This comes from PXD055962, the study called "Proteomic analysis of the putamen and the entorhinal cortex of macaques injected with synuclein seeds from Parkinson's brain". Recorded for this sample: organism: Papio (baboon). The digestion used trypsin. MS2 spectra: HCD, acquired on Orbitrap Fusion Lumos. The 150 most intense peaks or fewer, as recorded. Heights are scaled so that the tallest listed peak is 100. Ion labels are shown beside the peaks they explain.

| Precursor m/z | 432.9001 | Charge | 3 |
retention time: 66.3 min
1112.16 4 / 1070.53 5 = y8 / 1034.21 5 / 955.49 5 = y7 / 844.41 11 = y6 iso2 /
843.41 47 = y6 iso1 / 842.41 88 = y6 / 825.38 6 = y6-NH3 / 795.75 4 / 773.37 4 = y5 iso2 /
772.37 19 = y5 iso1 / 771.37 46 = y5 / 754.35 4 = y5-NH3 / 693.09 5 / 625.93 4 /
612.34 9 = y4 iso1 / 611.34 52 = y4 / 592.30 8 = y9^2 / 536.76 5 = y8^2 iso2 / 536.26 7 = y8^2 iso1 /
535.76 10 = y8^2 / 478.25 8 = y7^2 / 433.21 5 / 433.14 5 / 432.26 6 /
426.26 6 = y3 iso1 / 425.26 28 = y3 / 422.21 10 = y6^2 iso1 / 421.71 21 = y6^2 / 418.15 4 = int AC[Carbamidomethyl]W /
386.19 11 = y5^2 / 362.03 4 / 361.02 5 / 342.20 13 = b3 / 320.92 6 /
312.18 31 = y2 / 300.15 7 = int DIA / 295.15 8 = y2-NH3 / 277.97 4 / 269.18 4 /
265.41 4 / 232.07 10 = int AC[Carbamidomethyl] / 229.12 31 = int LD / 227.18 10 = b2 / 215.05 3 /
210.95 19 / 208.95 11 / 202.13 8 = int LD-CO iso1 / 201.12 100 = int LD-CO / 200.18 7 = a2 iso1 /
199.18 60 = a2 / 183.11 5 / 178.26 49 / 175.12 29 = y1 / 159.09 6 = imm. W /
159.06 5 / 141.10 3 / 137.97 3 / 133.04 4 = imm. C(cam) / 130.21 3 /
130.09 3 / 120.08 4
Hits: {"LLDIAC[Carbamidomethyl]WLHR": "firm"}
Modifications: carbamidomethylation on C6; Molecular formula: C59H93N17O14S; Intensity explained: 81%; Bonds covered: 9 of 9; Source protein: Cathepsin D (CTSD, A0A2I3MX97); Neutral mass: 1295.678 Da